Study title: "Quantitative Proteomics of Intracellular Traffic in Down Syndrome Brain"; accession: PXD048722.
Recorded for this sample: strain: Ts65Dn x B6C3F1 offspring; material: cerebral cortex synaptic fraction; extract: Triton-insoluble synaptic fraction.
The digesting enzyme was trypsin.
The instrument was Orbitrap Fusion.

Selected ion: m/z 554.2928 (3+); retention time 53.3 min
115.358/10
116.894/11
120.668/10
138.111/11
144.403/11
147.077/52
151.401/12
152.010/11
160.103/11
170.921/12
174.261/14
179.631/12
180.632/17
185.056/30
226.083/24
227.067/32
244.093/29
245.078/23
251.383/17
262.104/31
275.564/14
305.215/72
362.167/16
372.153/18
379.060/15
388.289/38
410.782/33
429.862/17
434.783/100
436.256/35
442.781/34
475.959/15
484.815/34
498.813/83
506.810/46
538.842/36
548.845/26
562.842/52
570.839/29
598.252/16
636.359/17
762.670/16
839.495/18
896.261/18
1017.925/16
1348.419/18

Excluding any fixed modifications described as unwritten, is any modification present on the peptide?
Yes, the peptide bears a TMTpro tag on the N-terminus, a TMTpro tag on K2 and oxidation on M5.

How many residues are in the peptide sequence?
It has 8 residues.

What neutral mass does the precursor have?
By the relation M = (m/z − 1.00728) × 3, M is 1659.857 Da.

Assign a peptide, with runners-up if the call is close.
(tmtpro)-MK(tmtpro)QQM(ox)QDQ
Assignment confidence: 95%
Runners-up: -

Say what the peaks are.
  147.077 y1
  244.093 y2-H2O
  245.078 y2-NH3
  262.104 y2
  305.215 tag ion
  372.153 y3-H2O
  434.783 b2++
  436.256 b1
  498.813 b3++
  562.842 b4++
  636.359 b5++